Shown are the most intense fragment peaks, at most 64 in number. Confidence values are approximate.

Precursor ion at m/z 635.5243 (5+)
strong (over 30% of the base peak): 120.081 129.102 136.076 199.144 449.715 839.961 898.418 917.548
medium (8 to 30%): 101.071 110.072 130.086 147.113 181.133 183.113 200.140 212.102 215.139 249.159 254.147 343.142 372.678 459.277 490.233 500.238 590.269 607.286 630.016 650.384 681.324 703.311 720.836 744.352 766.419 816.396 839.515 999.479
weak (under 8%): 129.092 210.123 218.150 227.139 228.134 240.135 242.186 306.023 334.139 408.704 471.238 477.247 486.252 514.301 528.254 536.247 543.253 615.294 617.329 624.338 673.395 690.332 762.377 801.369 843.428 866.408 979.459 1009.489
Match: [Acetyl]-ALSDHHIYLEGTLLKPNMVTPGHAC[Carbamidomethyl]TQK (90%)
Formula: C139H221N39O42S2; Precursor mass error: +1.7 ppm; Matched intensity: 61%; Source protein: Fructose-bisphosphate aldolase A (ALDOA, P04075); Species: Homo sapiens; Order taken from the database: A1-L2, S3-H6, L9-T12, L13-K15, P16-N17, M18-V19, C25-Q27
Fragment annotation: 101.07 [immonium Q], 110.07 [immonium H], 129.10 [y1-H2O], 130.09 [y1-NH3], 136.08 [immonium Y], 147.11 [y1], 199.14 [a2], 212.10 [internal PN], 215.14 [internal TL], 227.14 [b2], 242.19 [internal LK], 343.14 [internal PNM], 372.68 [y6^2], 408.70 [b7^2], 449.72 [y8^2], 471.24 [internal KPNM], 490.23 [b8^2], 500.24 [y9^2], 536.25 [y4], 590.27 [y5-NH3], 607.29 [y5], 615.29 [y11^2], 681.32 [b12-H2O^2], 690.33 [b12^2], 703.31 [b6], 720.84 [y13^2], 744.35 [y6], 801.37 [y7], 816.40 [b7], 898.42 [y8], 979.46 [b8], 999.48 [y9]

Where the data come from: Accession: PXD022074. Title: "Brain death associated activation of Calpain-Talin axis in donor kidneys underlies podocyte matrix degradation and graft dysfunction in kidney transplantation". Sample origin: Homo sapiens. Sample conditions: run type: fraction series; material: kidney cortex biopsy, pooled; fraction: gel slice 15. Peptides were generated by digestion with trypsin. The measurements were made on Q Exactive HF.